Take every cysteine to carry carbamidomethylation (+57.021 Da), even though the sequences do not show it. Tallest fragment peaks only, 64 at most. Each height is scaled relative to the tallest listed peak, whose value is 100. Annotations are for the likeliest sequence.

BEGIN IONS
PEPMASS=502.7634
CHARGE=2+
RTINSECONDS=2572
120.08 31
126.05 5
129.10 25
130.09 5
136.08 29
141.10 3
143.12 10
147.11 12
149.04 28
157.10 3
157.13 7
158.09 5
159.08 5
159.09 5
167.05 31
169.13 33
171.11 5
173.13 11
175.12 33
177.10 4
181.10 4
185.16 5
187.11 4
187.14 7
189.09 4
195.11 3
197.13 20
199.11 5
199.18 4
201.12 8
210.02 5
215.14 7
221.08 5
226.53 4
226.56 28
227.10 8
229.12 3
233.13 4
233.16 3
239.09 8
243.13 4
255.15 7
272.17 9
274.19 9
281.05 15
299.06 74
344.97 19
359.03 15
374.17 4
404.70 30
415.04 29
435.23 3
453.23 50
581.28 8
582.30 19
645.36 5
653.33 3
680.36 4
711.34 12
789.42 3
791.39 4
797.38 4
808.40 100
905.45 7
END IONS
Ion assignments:
175.12	y1 +R
272.17	y2 +P
435.23	y3 +Y
582.30	y4 +F
711.34	y5 +E
808.40	y6 +P
404.70	y6++
905.45	y7 +P
453.23	y7++
197.13	b2 +VP
158.09	y1-NH3
255.15	y2-NH3
169.13	a2
195.11	internal-PP
199.11	internal-PE-CO
227.10	internal-PE
374.17	internal-PEF
120.08	F immonium
136.08	Y immonium
Rank 1: VPPEFYPR
Estimated confidence: 0.99
Alternative assignments: none
Modified residues: none
Elemental formula: C49H69N11O12
Calculated mass: 1003.5127 Da
Bonds covered: 7 of 7
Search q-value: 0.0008
Precursor neutral mass: 1003.512 Da
Stretches of unproven order: none

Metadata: Conditions of this sample: material: tomb wall material. The protein sample was treated with trypsin for digestion. Measured on Orbitrap Exploris 480.